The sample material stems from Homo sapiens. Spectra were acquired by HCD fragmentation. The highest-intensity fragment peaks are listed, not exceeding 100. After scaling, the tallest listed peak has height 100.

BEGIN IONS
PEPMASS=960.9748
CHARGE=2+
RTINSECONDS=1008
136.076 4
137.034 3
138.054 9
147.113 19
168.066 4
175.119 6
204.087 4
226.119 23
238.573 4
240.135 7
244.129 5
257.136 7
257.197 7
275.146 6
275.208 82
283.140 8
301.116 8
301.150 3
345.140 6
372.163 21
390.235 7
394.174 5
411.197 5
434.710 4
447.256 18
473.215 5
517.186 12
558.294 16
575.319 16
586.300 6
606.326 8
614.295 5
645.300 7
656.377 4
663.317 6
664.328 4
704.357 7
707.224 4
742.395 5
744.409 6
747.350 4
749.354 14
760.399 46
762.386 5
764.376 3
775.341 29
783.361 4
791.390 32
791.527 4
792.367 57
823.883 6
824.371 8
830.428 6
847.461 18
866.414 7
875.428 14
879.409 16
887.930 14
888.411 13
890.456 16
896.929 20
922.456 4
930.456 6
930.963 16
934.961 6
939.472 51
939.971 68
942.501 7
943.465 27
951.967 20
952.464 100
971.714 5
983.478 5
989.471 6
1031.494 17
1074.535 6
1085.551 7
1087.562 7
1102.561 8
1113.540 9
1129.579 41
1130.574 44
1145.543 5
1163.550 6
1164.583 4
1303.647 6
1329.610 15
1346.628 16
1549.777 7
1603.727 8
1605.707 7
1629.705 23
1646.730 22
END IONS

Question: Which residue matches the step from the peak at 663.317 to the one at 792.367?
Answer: They sit 129.050 apart, and that matches glutamate (E) (residue mass 129.043).

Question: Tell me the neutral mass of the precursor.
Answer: The value is 1919.935 Da, the product of (m/z − 1.00728) and 2.

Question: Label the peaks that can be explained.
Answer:
- y(1), 147.113
- y(2), 275.208
- y(3), 390.235
- y(4), 447.256
- y(5), 575.319
- y(6), 704.357
- y(7), 791.390
- y(8), 890.456
- y(11), 1129.579
- y(14), 1549.777
- b(2), 257.136
- b(3), 372.163
- b(5), 663.317
- b(6), 792.367
- b(9), 1031.494
- b(10), 1130.574
- b(12), 1346.628
- b(15), 1646.730
- b(15)^2+, 823.883
- b(16)^2+, 887.930
- y(2)-H2O, 257.197
- y(5)-NH3, 558.294
- b(5)-H2O, 645.300
- b(6)-NH3, 775.341
- b(10)-NH3, 1113.540
- b(12)-NH3, 1329.610
- b(15)-NH3, 1629.705
- b(16)-NH3^2+, 879.409
- a(10), 1102.561
- precursor-H2O^2+, 951.967
- precursor-NH3^2+, 952.464
- int PAA, 240.135
- int DK, 244.129
- int QGD, 301.116
- int GDK, 301.150
- int SEQ, 345.140
- Y immonium, 136.076

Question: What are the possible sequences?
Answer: (carb)-GRDKYEPAAVSEQGDKK - very high